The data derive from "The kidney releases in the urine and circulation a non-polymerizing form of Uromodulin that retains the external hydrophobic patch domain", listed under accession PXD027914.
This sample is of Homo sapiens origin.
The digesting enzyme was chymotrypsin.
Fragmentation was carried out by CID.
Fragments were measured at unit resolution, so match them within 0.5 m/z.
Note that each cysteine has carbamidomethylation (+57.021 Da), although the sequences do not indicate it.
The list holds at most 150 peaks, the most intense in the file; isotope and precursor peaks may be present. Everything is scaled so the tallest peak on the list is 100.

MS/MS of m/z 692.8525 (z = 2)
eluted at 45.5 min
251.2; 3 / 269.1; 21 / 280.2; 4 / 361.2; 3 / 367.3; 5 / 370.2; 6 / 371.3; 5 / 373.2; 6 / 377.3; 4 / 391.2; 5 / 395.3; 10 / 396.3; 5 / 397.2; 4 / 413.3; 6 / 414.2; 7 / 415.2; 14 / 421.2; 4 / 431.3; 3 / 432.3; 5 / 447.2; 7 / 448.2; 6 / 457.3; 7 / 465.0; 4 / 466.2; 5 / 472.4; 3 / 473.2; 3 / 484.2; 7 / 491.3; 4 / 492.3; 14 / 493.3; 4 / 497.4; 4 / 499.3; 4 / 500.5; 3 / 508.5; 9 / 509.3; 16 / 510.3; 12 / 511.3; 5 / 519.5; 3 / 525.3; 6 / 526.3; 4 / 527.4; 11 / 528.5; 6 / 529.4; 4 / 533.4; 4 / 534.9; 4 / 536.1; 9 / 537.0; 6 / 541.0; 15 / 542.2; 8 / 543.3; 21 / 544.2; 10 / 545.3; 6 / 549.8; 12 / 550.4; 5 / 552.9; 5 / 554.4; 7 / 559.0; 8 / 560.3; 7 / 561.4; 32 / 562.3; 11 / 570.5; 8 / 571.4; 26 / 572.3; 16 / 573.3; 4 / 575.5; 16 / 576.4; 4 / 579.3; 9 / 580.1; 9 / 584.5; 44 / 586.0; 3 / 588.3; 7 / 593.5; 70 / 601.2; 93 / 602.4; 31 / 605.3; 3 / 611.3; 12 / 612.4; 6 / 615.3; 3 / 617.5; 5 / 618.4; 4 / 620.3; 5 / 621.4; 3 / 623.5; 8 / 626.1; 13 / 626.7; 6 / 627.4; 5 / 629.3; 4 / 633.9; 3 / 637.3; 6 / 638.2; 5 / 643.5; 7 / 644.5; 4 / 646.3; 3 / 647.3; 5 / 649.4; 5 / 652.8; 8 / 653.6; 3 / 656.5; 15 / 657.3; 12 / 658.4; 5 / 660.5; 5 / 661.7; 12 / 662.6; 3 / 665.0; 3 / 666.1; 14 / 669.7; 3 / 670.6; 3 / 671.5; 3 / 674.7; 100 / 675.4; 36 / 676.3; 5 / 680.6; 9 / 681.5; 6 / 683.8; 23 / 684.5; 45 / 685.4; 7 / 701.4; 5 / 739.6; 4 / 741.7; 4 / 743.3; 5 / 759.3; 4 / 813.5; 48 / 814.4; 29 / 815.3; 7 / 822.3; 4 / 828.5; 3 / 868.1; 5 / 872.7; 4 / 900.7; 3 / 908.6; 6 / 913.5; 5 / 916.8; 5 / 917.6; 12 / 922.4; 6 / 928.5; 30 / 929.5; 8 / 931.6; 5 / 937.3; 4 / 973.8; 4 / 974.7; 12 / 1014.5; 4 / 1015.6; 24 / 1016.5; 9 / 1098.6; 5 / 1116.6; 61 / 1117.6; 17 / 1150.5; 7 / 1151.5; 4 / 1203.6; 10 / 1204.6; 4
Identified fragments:
1116.6 b(10)
813.5 b(7)
602.4 b(11)++
928.5 b(8)
814.4 y(7)
571.4 b(5)
1015.6 b(9)
683.8 precursor-H2O++
269.1 y(2)
543.3 a(5)
1117.6 b(10) iso1
572.3 y(5)
656.5 a(6)
1203.6 b(11)
1016.5 b(9) iso1
508.5 b(9)++
929.5 b(8) iso1
554.4 b(5)-NH3
457.3 y(4)
815.3 y(7) iso1
370.2 y(3)
1098.6 b(10)-H2O
913.5 y(8)
701.4 y(6)
573.3 y(5) iso1
1204.6 b(11) iso1
1014.5 y(9)
251.2 y(2)-H2O
472.4 b(4)
Sequences that fit:
1) LTRTVLEN(+0.98)STSY (prob. 98%)
Elemental formula: C59H97N15O23 | Calculated mass: 1383.6882 Da | Precursor error: +1.6 ppm | Intensity explained: 29% | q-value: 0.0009 | Protein match: Acid ceramidase (ASAH1, Q13510) | Location: 252-263 | Protein's organism: Homo sapiens | Order taken from the database: L1-R3